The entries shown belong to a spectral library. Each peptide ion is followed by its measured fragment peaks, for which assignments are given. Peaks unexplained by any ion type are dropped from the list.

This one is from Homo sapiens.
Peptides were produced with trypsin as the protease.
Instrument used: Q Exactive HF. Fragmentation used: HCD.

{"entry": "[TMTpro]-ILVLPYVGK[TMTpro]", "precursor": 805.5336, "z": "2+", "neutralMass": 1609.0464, "moz": [136.076,183.150,211.144,233.129,261.124,305.215,360.193,390.304,418.299,451.321,503.387,508.342,531.383,602.457,607.410,630.452,715.544,743.537,770.476,867.527,980.610,1003.648,1079.687,1192.763], "intensity": [113,46,38,72,84,366,50,262,805,319,53,511,732,132,215,953,86,558,52,1000,228,59,45,93], "assignment": ["Imm-Y","internal LP-CO","internal LP","internal PY-CO","internal PY","tag ion","internal PYV","a1","b1","y1","a2","y2","b2","a3","y3","b3","a4","b4","y4","y5","y6","b6","y7","y8"]}
Confidence: 99%

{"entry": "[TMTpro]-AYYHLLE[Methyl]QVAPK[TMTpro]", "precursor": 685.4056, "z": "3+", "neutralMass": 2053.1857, "moz": [101.072,110.072,136.076,251.151,254.114,257.150,272.125,274.691,305.215,376.252,385.209,420.223,451.321,476.765,533.308,539.316,548.374,601.401,604.837,619.411,668.866,674.385,702.380,718.480,811.443,829.514,839.439,846.538,952.522,989.599,1065.609,1215.755], "intensity": [29,1000,99,24,27,34,41,47,117,63,31,921,328,435,234,228,924,21,126,307,84,82,831,89,63,36,174,38,60,28,31,42], "assignment": ["Imm-Q","Imm-H","Imm-Y","internal HL","internal E[Methyl]Q-H2O","internal LE[Methyl]","internal E[Methyl]Q","y2^2","tag ion","b1","internal LE[Methyl]Q","b4^2","y1","b5^2","b6^2","b2","y2","y3-H2O","b7^2","y3","b8^2","a3","b3","y4","a4","y5-NH3","b4","y5","b5","y6","b6","y8"]}
Confidence: 90%